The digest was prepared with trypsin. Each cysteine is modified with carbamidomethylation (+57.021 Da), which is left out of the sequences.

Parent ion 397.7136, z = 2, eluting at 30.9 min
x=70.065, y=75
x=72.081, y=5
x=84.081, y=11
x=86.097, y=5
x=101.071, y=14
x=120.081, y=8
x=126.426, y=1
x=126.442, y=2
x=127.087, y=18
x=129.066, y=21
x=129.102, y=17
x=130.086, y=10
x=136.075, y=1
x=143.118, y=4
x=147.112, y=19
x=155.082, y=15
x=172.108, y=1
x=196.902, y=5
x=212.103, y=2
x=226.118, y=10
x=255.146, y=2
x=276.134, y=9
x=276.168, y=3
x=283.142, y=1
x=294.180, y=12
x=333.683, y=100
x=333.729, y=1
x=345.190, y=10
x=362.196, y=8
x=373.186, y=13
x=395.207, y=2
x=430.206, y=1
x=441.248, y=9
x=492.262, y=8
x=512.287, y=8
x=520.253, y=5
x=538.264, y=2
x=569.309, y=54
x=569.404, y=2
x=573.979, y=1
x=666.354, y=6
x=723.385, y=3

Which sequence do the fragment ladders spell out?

Precursor record: m/z 397.7136 | charge 2+ | neutral mass 793.413 Da.

The y-ion series, read from the C-terminus, with a start of 19.018 (water plus a proton):
y1 147.112: +128.094 = K
y2 294.180: +147.068 = F
y3 441.248: +147.068 = F
y4 512.287: +71.039 = A
y5 569.309: +57.022 = G
y6 666.354: +97.045 = P
y7 723.385: +57.031 = G
From: last y ion; to: whole peptide (MH+); difference: 71.03 = A

Take a proton (1.007) as the start and read the b series from the N-terminus:
b 129.066: +128.059 = a gap (could be Q, or A + G, in either order)
b 226.118: +97.052 = P
b 283.142: +57.024 = G

This spectrum was matched to AGPGAFFK, which has a computed mass of 793.412 Da.

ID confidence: 99%
Fragment ions:
imm P: 70.065
imm K-NH3: 84.081
a2: 101.071
imm F: 120.081
int. GP-CO: 127.087
b2: 129.066
y1-H2O: 129.102
y1-NH3: 130.086
y1: 147.112
int. GP: 155.082
int. GPG: 212.103
b3: 226.118
a4: 255.146
int. GAF: 276.134
b4: 283.142
y2: 294.180
y6++: 333.683
y7++: 362.196
int. PGAF: 373.186
y3: 441.248
y4: 512.287
int. PGAFF: 520.253
y5: 569.309
y6: 666.354
y7: 723.385